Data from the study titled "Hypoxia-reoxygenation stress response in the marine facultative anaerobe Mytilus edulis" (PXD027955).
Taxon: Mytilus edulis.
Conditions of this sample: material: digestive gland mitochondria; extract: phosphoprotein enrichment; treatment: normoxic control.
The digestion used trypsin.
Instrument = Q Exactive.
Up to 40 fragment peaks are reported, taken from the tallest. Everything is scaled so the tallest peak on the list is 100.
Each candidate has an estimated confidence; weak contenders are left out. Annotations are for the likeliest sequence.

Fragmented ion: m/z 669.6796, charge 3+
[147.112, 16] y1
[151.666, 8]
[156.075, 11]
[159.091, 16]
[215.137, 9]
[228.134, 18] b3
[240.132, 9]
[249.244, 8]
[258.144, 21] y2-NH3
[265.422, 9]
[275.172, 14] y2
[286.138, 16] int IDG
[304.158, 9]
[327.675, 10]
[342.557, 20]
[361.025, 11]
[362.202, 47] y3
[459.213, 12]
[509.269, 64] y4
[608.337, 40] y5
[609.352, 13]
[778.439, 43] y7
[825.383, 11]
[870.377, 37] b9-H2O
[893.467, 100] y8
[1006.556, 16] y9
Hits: {"LGGTVDDTELIDGLVFSQK": "99%"}
Chemical formula: C88H143N21O32
Monoisotopic mass: 2006.0208 Da
Error: -1.9 ppm
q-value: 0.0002
Protein: T-complex protein 1 subunit delta (MEDL_32612, A0A8S3SBG8)
Protein positions: 206-224
Taxon: Mytilus edulis